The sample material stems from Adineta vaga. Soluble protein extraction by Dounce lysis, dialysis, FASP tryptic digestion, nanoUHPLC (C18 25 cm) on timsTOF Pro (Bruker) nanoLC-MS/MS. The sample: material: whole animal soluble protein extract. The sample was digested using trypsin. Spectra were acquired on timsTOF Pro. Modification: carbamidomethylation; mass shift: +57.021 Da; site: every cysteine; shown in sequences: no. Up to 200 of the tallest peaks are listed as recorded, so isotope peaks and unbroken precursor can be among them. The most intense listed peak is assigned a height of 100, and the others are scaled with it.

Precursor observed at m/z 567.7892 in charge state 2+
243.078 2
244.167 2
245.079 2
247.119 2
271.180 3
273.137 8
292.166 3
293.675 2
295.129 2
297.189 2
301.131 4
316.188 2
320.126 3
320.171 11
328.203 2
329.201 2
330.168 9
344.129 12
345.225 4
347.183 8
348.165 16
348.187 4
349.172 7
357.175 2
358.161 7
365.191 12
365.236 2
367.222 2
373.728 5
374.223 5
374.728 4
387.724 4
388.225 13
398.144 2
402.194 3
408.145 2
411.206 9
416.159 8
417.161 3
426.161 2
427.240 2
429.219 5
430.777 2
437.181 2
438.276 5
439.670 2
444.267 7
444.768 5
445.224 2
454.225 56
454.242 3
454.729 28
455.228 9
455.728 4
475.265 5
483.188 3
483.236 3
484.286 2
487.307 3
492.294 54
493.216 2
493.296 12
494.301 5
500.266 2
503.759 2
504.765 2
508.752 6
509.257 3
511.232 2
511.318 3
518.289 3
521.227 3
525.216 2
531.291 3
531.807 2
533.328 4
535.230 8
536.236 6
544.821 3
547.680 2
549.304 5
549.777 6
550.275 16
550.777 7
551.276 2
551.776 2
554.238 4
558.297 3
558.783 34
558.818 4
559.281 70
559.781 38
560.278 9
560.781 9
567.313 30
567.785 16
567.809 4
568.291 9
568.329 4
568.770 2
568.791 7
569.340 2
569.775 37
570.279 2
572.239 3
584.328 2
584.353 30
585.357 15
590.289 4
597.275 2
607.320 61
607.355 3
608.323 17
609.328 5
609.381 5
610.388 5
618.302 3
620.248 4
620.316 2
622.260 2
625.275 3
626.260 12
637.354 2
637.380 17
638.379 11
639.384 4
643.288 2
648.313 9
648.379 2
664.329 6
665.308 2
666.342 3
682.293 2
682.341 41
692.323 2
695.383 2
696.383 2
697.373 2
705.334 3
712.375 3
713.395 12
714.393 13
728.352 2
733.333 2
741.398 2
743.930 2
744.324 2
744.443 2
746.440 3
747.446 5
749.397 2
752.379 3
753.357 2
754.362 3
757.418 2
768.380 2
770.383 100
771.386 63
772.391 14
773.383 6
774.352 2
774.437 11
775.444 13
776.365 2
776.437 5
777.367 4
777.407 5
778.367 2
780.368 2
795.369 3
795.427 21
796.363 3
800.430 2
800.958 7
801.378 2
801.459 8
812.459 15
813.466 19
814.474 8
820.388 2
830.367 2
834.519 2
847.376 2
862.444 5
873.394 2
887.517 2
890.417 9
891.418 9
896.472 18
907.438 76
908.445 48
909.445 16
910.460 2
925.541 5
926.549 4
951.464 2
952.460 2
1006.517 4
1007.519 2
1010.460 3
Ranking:
  QVHYDFGLR, 99%
Modified residues: none
Chemical formula: C52H75N15O14
Matched intensity: 54%
Backbone bonds with an ion: 7 of 8
Peak identities:
y2-NH3+: 271.180
int. HY-CO: 273.137
int. HY: 301.131
int. DFG: 320.126
y3-NH3+: 328.203
y3+: 345.225
b3-H2O+: 347.183
b3-NH3+: 348.165
b3-H2O+ isotope: 348.187
b3-NH3+ isotope: 349.172
b3+: 365.191
int. HYD: 416.159
int. HYD isotope: 417.161
y7-H2O++: 445.224
y7++: 454.225
y7++ isotope: 454.729
y7++ 2nd isotope: 455.228
y7++ 3rd isotope: 455.728
y4-NH3+: 475.265
int. YDFG: 483.188
y4+: 492.294
y4+ isotope: 493.296
y4+ 2nd isotope: 494.301
y8++: 503.759
b4-NH3+: 511.232
parent-H2O++: 558.783
parent-NH3++: 559.281
parent-NH3++ isotope: 559.781
parent-NH3++ 2nd isotope: 560.278
parent-NH3++ 3rd isotope: 560.781
parent++: 567.785
parent++ isotope: 568.291
parent++ 2nd isotope: 568.791
y5-NH3+: 590.289
y5+: 607.320
y5+ isotope: 608.323
y5+ 2nd isotope: 609.328
b5-H2O+: 625.275
b5-NH3+: 626.260
b5+: 643.288
y6-H2O+: 752.379
y6-NH3+: 753.357
y6+: 770.383
y6+ isotope: 771.386
y6+ 2nd isotope: 772.391
b7+: 847.376
y7-NH3+: 890.417
y7-NH3+ isotope: 891.418
y7+: 907.438
y7+ isotope: 908.445
y7+ 2nd isotope: 909.445
y8+: 1006.517
y8+ isotope: 1007.519
Probably co-isolated: VNGRPLHLVEPQALR, 3+, precursor 567.00. Ions: b4+ 427.240, y5+ 584.353, b6+ 637.380, y6+ 713.395, b7+ 774.437, y7+ 812.459, b8+ 887.517, y8+ 925.541